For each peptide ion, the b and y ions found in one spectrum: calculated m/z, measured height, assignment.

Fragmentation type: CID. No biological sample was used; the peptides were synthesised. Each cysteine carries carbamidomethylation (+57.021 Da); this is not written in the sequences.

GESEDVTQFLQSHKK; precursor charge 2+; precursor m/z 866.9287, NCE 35
1586.745 80 b14 / 1546.786 20 y13 / 1459.754 50 y12 /
1458.650 90 b13 / 1330.711 110 y11 / 1321.591 30 b12 /
1234.559 100 b11 / 1215.684 240 y10 / 1116.616 999 y9 /
1106.500 80 b10 / 1015.568 300 y8 / 993.416 100 b9 /
887.510 559 y7 / 846.348 80 b8 / 838.418 70 y14++ /
793.876 90 b14++ / 773.897 709 y13++ / 740.441 380 y6 /
730.381 110 y12++ / 729.828 30 b13++ / 718.289 80 b7 /
665.859 140 y11++ / 627.357 240 y5 / 617.241 140 b6 /
608.346 230 y10++ / 558.812 40 y9++ / 518.173 90 b5 /
508.288 20 y8++ / 499.299 280 y4 / 444.259 20 y7++ /
412.267 110 y3 / 403.146 30 b4 / 275.208 40 y2 /
274.103 20 b3

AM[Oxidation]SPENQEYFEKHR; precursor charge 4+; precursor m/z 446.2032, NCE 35
646.250 71 b6 / 625.799 333 y9++ / 569.315 285 y4 /
568.778 452 y8++ / 532.207 357 b5 / 521.911 309 y12+++ /
504.749 999 y7++ / 492.900 48 y11+++ / 440.273 547 y3 /
417.535 523 y9+++ / 403.165 119 b4 / 379.521 238 y8+++ /
358.696 71 y5++ / 312.178 71 y2 / 306.112 143 b3 /
219.080 95 b2

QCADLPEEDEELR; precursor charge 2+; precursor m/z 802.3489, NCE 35
1316.495 30 b11 / 1315.601 60 y11 / 1244.564 50 y10 /
1129.537 100 y9 / 1016.453 999 y8 / 919.400 20 y7 /
790.358 30 y6 / 738.320 10 y12++ / 661.315 40 y5 /
588.245 80 b5 / 565.272 20 y9++ / 546.288 30 y4 /
508.730 20 y8++ / 475.161 10 b4 / 460.204 10 y7++ /
417.246 10 y3 / 289.096 10 b2 / 288.203 20 y2

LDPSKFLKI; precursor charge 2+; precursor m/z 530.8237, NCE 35
929.545 20 b8 / 832.529 150 y7 / 801.451 40 b7 /
735.476 10 y6 / 520.349 20 y4 / 474.282 140 y8++ /
465.276 40 b8++ / 416.768 999 y7++ / 260.197 30 y2 /
229.118 60 b2

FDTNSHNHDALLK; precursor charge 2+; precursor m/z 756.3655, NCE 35
1365.618 180 b12 / 1252.534 250 b11 / 1249.628 10 y11 /
1148.581 30 y10 / 1139.450 110 b10 / 1068.413 360 b9 /
1034.538 130 y9 / 953.386 70 b8 / 947.506 160 y8 /
816.327 80 b7 / 810.447 190 y7 / 702.284 100 b6 /
696.404 120 y6 / 683.313 509 b12++ / 626.771 519 b11++ /
625.318 999 y11++ / 574.794 70 y10++ / 570.229 240 b10++ /
565.225 30 b5 / 559.345 100 y5 / 534.710 30 b9++ /
517.773 40 y9++ / 478.193 20 b4 / 474.257 10 y8++ /
444.318 240 y4 / 373.281 40 y3 / 364.150 10 b3 /
260.197 50 y2

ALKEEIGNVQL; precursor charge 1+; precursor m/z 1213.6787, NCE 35
1142.642 10 y10 / 1082.584 569 b10 / 1029.557 210 y9 /
954.525 999 b9 / 901.463 60 y8 / 855.457 200 b8 /
772.420 50 y7 / 741.414 100 b7 / 684.393 340 b6 /
643.377 70 y6 / 571.309 80 b5 / 442.266 30 b4

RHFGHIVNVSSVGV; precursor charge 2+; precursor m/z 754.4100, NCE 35
1351.712 29 y13 / 1234.644 43 b11 / 1214.653 72 y12 /
1147.612 58 b10 / 1067.584 29 y11 / 1060.580 290 b9 /
961.511 116 b8 / 847.469 304 b7 / 748.400 58 b6 /
695.871 999 b13++ / 676.359 29 y13++ / 667.360 478 b12++ /
661.352 43 y7 / 635.316 145 b5 / 617.826 275 b11++ /
607.830 29 y12++ / 574.310 304 b10++ / 547.309 29 y6 /
530.794 391 b9++ / 498.257 29 b4 / 481.259 188 b8++ /
448.240 72 y5 / 441.236 43 b3 / 424.238 29 b7++ /
294.167 43 b2 / 274.176 43 y3

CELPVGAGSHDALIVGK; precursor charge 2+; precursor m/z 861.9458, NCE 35
1576.779 41 b16 / 1519.757 143 b15 / 1433.811 51 y15 /
1420.689 235 b14 / 1320.727 734 y14 / 1307.605 143 b13 /
1223.674 71 y13 / 1194.521 61 b12 / 1124.606 459 y12 /
1123.484 143 b11 / 1067.584 194 y11 / 1008.457 41 b10 /
996.547 469 y10 / 939.526 82 y9 / 871.398 51 b9 /
852.494 999 y8 / 788.893 122 b16++ / 784.366 102 b8 /
781.930 31 y16++ / 760.382 112 b15++ / 727.344 245 b7 /
717.409 449 y15++ / 715.435 163 y7 / 710.848 133 b14++ /
660.867 846 y14++ / 656.307 112 b6 / 654.306 41 b13++ /
612.341 61 y13++ / 600.408 265 y6 / 599.286 122 b5 /
597.764 41 b12++ / 562.807 112 y12++ / 529.371 51 y5 /
504.732 20 b10++ / 500.217 51 b4 / 498.777 31 y10++ /
470.267 31 y9++ / 426.751 20 y8++ / 416.287 51 y4 /
403.165 347 b3 / 303.203 92 y3 / 290.081 133 b2

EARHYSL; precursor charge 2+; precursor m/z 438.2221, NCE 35
744.342 60 b6 / 675.357 30 y5 / 657.310 240 b5 /
519.256 20 y4 / 494.247 220 b4 / 382.197 170 y3 /
373.701 210 y6++ / 372.675 999 b6++ / 357.188 50 b3 /
338.182 10 y5++ / 329.159 150 b5++ / 219.134 260 y2 /
201.087 40 b2 / 132.102 30 y1